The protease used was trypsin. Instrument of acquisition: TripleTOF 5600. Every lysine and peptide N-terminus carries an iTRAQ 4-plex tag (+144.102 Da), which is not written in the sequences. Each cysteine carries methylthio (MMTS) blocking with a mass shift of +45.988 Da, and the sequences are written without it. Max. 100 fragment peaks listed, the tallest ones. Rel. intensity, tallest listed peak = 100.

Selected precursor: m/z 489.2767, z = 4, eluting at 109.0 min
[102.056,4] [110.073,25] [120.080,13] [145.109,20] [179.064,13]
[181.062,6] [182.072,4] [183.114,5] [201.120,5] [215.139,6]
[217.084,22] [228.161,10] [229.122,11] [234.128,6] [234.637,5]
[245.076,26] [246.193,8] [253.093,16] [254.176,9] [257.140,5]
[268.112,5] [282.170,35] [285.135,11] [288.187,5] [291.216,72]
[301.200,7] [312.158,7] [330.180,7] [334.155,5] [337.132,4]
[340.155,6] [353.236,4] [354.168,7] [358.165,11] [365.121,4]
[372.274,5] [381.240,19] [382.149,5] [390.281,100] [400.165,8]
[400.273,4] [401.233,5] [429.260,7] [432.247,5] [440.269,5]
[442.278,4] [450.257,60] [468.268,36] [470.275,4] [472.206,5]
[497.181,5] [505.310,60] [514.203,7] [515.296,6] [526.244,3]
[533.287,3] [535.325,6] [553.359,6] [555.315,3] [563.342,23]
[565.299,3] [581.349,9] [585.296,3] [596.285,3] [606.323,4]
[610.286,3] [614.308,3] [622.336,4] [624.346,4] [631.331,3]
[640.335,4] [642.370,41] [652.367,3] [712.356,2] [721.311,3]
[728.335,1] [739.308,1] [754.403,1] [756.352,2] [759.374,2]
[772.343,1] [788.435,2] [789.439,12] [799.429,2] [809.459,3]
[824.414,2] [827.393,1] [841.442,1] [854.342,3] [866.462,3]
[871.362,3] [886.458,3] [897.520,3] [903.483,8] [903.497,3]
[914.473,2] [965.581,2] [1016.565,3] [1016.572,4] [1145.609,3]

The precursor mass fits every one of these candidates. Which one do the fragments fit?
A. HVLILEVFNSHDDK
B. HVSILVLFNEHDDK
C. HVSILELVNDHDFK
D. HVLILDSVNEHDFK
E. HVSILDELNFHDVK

HVSILDELNFHDVK, listed as E.

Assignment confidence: 0.99
Annotation: [(291.216, "y1"), (390.281, "y2"), (505.310, "y3"), (642.370, "y4"), (789.439, "y5"), (903.483, "y6"), (1016.565, "y7"), (1145.609, "y8"), (282.170, "b1"), (381.240, "b2"), (468.268, "b3"), (234.637, "b3++"), (581.349, "b4"), (809.459, "b6"), (372.274, "y2-H2O"), (886.458, "y6-NH3"), (450.257, "b3-H2O"), (563.342, "b4-H2O"), (254.176, "a1"), (353.236, "a2"), (440.269, "a3"), (553.359, "a4"), (217.084, "int. DE-CO"), (245.076, "int. DE"), (253.093, "int. HD"), (257.140, "int. FH-CO"), (285.135, "int. FH"), (400.165, "int. FHD"), (472.206, "int. DELN"), (514.203, "int. NFHD"), (102.056, "imm E"), (110.073, "imm H"), (120.080, "imm F"), (145.109, "tag ion")]